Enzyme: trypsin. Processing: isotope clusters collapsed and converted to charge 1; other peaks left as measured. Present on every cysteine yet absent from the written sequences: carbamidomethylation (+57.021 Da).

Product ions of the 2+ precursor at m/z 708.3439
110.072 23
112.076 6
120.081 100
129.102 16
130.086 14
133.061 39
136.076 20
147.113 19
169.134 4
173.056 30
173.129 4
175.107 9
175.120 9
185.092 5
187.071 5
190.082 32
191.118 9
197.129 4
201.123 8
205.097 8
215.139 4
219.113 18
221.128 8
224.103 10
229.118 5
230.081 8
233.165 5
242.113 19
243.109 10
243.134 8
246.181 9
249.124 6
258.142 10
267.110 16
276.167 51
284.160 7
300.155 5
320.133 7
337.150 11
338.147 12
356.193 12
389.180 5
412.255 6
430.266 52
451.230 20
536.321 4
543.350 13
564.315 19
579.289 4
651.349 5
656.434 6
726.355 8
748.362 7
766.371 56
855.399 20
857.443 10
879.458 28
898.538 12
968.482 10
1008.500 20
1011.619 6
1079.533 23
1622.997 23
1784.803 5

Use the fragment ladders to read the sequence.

The neutral mass is 1414.673 Da for the 2+ precursor at m/z 708.3439.

From a start of water plus a proton (19.018), the y ions read from the C-terminal end:
y1 133.061: +114.043 = N
y2 190.082: +57.021 = G
y3 337.150: +147.068 = F
MH+ - last y ion: 1078.53 = an unresolved gap

b ladder as read from the N-terminus, with a proton (1.007) as the base:
b2 267.110: +266.103 = a gap that fits E + H (order open)
b3 338.147: +71.037 = A
b4 451.230: +113.083 = L/I
b5 564.315: +113.085 = L/I
b6 651.349: +87.034 = S
b7 766.371: +115.022 = D
b8 879.458: +113.087 = L/I
b9 1008.500: +129.042 = E
b10 1079.533: +71.033 = A
MH+ - H2O - last b ion: 318.14 = an unresolved gap

Together the steps give [266.103 Da]ALLSDLEAFGN, with each open stretch written as its mass. L stands for leucine or isoleucine, which have the same mass.

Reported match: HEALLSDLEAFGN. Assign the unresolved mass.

Gap 266.103 -> HE (266.102)
Peptide mass: 1414.673 Da (calculated).

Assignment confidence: 99%
Annotation: y1 +N = 133.061, y2 +G = 190.082, y3 +F = 337.150, b2 +HE = 267.110, b3 +A = 338.147, b4 +L = 451.230, b5 +L = 564.315, b6 +S = 651.349, b7 +D = 766.371, b8 +L = 879.458, b9 +E = 1008.500, b10 +A = 1079.533, y2-17 = 173.056, b3-18 = 320.133, b7-18 = 748.362, a5 = 536.321, int LS-28 = 173.129, int AF-28 = 191.118, int LS = 201.123, int FG = 205.097, int LE-28 = 215.139, int AF = 219.113, int DL = 229.118, int LE = 243.134, imm H = 110.072, imm F = 120.081